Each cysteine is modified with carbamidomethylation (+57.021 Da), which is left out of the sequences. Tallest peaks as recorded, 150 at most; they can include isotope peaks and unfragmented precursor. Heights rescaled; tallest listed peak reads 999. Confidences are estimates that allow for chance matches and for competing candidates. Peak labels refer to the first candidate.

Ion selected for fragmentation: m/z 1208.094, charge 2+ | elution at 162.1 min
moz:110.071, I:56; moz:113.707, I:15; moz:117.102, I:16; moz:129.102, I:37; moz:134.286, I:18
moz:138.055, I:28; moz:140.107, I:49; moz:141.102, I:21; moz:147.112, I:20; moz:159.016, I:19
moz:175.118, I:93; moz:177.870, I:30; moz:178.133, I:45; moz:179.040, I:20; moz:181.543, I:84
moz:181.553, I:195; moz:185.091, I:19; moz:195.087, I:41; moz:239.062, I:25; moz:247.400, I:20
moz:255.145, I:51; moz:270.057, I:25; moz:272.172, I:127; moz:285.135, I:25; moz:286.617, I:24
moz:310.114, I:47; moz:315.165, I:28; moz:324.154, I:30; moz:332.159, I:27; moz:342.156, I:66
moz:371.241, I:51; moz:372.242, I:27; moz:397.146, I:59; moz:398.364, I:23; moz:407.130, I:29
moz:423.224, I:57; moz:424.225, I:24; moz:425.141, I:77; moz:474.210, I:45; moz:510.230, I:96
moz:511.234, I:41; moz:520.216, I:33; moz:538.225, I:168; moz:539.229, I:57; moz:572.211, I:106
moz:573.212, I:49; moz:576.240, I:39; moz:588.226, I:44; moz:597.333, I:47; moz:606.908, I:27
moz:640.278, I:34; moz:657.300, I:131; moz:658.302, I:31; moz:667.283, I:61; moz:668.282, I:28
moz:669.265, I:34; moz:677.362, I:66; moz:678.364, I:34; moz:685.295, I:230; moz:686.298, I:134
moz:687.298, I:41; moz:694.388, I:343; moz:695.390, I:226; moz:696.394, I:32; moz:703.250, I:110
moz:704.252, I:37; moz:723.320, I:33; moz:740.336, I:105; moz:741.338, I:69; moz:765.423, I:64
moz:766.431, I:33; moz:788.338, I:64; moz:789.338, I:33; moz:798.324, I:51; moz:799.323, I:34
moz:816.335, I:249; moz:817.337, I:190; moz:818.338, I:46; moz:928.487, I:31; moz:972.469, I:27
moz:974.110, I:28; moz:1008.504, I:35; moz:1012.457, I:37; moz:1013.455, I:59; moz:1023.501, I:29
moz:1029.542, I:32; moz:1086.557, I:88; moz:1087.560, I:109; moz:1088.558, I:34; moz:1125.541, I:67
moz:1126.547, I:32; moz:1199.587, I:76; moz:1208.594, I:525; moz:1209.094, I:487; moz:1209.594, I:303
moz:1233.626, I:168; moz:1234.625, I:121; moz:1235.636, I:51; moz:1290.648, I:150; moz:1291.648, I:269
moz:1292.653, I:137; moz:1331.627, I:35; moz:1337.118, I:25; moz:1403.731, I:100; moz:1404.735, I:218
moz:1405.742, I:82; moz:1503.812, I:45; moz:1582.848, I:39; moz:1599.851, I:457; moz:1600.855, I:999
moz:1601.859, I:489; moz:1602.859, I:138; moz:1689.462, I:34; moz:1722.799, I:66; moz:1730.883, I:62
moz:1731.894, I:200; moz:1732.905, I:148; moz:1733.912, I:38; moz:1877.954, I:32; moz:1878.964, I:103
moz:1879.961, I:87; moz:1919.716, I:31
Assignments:
175.118: y1
272.172: y2
371.241: y3
597.333: y5
694.388: y6
765.423: y7
928.487: y8
1029.542: y9
1086.557: y10
1233.626: y11
1290.648: y12
1403.731: y13
1599.851: y15
1730.883: y16
1877.954: y17
538.225: b5
685.295: b6
816.335: b7
1012.457: b9
1125.541: b10
255.145: y2-NH3
677.362: y6-NH3
520.216: b5-H2O
667.283: b6-H2O
798.324: b7-H2O
510.230: a5
657.300: a6
788.338: a7
1199.587: p-NH3 2+
195.087: internal-GH
285.135: internal-HF
310.114: internal-DGH
324.154: internal-PPE
332.159: internal-YAP
342.156: internal-GHF
423.224: internal-PPEV
425.141: internal-N(+0.98)DGH
110.071: Imm-H
372.242: y3 iso1
424.225: internal-PPEV iso1
511.234: a5 iso1
539.229: b5 iso1
658.302: a6 iso1
668.282: b6-H2O iso1
678.364: y6-NH3 iso1
686.298: b6 iso1
687.298: b6 iso2
695.390: y6 iso1
696.394: y6 iso2
766.431: y7 iso1
789.338: a7 iso1
799.323: b7-H2O iso1
817.337: b7 iso1
818.338: b7 iso2
1087.560: y10 iso1
1088.558: y10 iso2
1126.547: b10 iso1
1234.625: y11 iso1
1235.636: y11 iso2
Top hit: LN(+0.98)DGHFMPVLGFGTYAPPEVPR 0.80
Observed mass: 2414.173 Da

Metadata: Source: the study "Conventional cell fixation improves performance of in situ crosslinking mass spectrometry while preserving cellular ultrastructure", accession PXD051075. Species listed for the study: Escherichia coli and Homo sapiens. The proteins were cleaved with trypsin. Recorded with HCD fragmentation (instrument: Orbitrap Eclipse).